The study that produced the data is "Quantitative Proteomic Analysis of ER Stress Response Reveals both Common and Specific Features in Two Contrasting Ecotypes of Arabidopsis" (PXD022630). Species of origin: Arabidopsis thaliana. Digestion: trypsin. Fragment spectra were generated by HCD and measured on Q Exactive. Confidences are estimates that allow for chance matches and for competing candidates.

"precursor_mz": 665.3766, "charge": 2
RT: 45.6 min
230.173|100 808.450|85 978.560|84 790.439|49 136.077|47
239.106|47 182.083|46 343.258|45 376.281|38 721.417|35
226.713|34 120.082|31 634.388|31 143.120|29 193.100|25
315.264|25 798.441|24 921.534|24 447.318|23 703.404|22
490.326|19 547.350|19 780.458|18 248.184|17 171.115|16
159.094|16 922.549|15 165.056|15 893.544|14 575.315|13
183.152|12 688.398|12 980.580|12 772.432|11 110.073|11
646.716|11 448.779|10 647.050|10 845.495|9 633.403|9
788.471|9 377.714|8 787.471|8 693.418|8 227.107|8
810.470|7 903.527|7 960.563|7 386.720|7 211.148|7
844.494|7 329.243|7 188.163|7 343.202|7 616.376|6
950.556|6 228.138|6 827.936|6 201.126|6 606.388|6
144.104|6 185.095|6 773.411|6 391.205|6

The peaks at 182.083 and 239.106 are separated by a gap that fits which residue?
They sit 57.023 apart, and that matches glycine (G) (residue mass 57.021).

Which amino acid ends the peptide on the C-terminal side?
Tyrosine [Y].

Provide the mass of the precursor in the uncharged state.
First m/z − 1.00728, then × 2: 1328.739 Da.

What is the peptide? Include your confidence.
(+229.16)-LFGSSSLGLGY
Estimated confidence: secure, 99%

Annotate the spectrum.
* 230.173 = whole tag
* 808.450 = b6
* 978.560 = b8
* 790.439 = b6-H2O
* 136.077 = imm(Y)
* 239.106 = y2
* 182.083 = y1
* 343.258 = b1
* 721.417 = b5
* 120.082 = imm(F)
* 634.388 = b4
* 143.120 = int. LG-CO
* 315.264 = a1
* 921.534 = b7
* 703.404 = b5-H2O
* 490.326 = b2
* 547.350 = b3
* 780.458 = a6
* 171.115 = int. LG
* 922.549 = b7 M+1
* 893.544 = a7
* 693.418 = a5
* 903.527 = b7-H2O
* 616.376 = b4-H2O
* 950.556 = a8
* 228.138 = int. GLG
* 201.126 = int. SL
* 606.388 = a4
* 391.205 = y4-H2O

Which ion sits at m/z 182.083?
That peak, m/z 182.083, is y1: the last residue (Y), charge 1+.

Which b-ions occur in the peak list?
b1, b2, b3, b4, b5, b6, b7 and b8.